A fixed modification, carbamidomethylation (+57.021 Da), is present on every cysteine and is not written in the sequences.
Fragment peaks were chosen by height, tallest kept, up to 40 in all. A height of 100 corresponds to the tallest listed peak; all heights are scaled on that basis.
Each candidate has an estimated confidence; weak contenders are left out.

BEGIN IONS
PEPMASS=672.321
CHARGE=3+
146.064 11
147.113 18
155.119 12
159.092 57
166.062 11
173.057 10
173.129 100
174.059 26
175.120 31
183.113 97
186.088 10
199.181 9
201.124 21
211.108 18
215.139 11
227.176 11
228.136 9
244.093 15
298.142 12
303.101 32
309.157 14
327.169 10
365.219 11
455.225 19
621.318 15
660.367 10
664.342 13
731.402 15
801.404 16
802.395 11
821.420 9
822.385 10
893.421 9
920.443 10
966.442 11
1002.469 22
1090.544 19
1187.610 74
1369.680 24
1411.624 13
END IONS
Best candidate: [Acetyl]-MEAPTQQPPTAGNDVAAFK
Estimated probability: 90%
PTMs: acetylation on the N-terminus | Monoisotopic mass: 2013.9466 Da | Intensity explained: 39% | Stretches of unproven order: A3-Q7, P8-A11, G12-A16, A17-F18
Ion assignments: 146.06 (a1); 147.11 (y1); 174.06 (b1); 183.11 (y3++); 298.14 (int(EAP)); 303.10 (b2); 309.16 (int(PTQ-H2O)); 327.17 (int(PTQ)); 365.22 (y3); 455.23 (int(PTQQ)); 821.42 (y8); 1187.61 (y12)

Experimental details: The sample was taken from Sordaria macrospora. Sample details: material: mycelium; medium: Sordaria Westergaard's medium with 50 nM biotin and 40 mg/L arginine; time: 4 days growth; treatment: biotin boost 10 µM, 30 min; extract: biotin affinity purification (Strep-Tactin). The sample was digested using trypsin. Measured on Q Exactive HF. Processing: isotope clusters collapsed and converted to charge 1; other peaks left as measured.